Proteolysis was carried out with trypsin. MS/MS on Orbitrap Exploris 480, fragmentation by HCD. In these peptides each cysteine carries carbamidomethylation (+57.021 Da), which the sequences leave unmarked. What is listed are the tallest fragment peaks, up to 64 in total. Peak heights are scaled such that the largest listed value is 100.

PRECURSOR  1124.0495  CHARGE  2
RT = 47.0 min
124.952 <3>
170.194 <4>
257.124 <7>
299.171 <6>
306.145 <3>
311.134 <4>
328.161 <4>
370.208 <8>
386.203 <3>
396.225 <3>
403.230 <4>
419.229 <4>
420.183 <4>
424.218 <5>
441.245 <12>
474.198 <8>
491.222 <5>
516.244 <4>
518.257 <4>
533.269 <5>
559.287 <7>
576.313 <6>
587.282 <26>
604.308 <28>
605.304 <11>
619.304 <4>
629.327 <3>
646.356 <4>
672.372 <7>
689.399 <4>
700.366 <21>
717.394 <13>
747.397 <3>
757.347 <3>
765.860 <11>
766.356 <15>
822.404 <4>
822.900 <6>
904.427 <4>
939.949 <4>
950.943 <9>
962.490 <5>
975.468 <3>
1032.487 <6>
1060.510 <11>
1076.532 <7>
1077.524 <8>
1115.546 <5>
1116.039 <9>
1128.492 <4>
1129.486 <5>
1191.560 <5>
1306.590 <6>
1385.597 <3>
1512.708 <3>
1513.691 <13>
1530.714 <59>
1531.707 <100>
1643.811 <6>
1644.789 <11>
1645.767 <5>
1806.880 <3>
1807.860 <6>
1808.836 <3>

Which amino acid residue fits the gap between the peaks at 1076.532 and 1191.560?
The spacing of 115.028 matches aspartate (D), whose residue mass is 115.027.

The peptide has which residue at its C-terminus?
Lysine (K).

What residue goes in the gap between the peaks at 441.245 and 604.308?
The peaks are 163.063 apart, matching tyrosine (Y) with residue mass 163.063.

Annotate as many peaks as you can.
403.230 y3; 518.257 y4; 619.304 y5; 747.397 y6; 962.490 y8; 1076.532 y9; 1191.560 y10; 1530.714 y13; 765.860 y13++; 1643.811 y14; 822.404 y14++; 299.171 b3; 370.208 b4; 441.245 b5; 604.308 b6; 717.394 b7; 386.203 y3-NH3; 1512.708 y13-H2O; 1513.691 y13-NH3; 757.347 y13-NH3++; 424.218 b5-NH3; 587.282 b6-NH3; 700.366 b7-NH3; 576.313 a6; 689.399 a7; 1115.546 precursor-NH3++; 257.124 internal-QQ; 306.145 internal-AAY; 328.161 internal-ANAA; 419.229 internal-AAYI; 766.356 y13++ M+1; 822.900 y14++ M+1; 1116.039 precursor-NH3++ M+1; 1531.707 y13 M+1

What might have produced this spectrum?
LANAAYIPQNDNTNKTDQQK
Confidence: almost certain